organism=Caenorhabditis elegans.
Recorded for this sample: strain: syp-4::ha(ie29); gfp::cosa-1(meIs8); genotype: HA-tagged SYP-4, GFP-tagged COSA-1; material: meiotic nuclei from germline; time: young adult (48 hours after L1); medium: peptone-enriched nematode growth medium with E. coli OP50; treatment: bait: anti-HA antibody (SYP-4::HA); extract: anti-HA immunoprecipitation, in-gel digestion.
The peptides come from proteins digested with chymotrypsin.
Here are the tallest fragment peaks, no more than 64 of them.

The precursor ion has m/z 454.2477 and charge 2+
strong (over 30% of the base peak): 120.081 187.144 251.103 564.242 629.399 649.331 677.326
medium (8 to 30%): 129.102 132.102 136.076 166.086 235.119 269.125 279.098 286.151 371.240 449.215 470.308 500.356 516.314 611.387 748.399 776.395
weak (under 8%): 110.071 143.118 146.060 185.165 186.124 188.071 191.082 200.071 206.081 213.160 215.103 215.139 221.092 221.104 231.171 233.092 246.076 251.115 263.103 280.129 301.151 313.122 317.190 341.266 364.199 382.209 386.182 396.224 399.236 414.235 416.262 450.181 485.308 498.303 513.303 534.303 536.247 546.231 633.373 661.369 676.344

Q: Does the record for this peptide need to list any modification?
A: No, none to report.

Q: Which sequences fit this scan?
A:
1. DYERLVL, probability 99%

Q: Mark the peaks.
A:
132.102,y1
231.171,y2
500.356,y4
629.399,y5
279.098,b2
564.242,b4
677.326,b5
776.395,b6
213.160,y2-H2O
611.387,y5-H2O
546.231,b4-H2O
251.103,a2
536.247,a4
649.331,a5
748.399,a6
286.151,int ER
399.236,int ERL
449.215,int YER
498.303,int ERLV
136.076,imm. Y

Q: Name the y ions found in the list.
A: y1, y2, y4 and y5.